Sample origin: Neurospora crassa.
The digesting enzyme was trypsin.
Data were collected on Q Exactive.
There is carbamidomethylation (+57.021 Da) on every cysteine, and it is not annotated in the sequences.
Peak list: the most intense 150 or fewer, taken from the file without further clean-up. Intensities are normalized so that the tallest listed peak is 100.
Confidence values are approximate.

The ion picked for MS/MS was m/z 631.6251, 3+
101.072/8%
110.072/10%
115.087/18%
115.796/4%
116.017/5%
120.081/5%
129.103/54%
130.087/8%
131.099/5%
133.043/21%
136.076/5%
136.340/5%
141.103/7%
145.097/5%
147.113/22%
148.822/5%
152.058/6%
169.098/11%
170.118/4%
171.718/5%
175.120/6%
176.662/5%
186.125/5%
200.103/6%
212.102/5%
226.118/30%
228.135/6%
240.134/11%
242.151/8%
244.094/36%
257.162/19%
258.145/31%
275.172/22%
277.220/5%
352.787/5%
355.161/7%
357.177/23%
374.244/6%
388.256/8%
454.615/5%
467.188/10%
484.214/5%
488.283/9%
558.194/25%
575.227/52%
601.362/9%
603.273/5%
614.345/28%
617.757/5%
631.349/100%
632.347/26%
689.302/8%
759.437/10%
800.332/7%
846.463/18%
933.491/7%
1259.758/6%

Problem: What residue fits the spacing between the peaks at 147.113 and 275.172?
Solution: The peaks are 128.059 apart, matching glutamine (Q) with residue mass 128.059.

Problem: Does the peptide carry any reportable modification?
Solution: No.

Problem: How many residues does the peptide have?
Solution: It contains 17 residues.

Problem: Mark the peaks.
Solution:
y1 147.113
y2 275.172
y3 374.244
y4 488.283
y5 601.362
y7 759.437
y8 846.463
y9 933.491
b2 186.125
b5 575.227
b7 800.332
y1-H2O 129.103
y1-NH3 130.087
y2-H2O 257.162
y2-NH3 258.145
b2-NH3 169.098
b5-NH3 558.194
imm Q 101.072
imm C(cam) 133.043

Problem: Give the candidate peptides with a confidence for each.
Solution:
1. KGDNCPQCSSGTLNVQK, 99%

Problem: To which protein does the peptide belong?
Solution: proline--tRNA ligase (NCU09892, Q7S207), residues 389 to 405.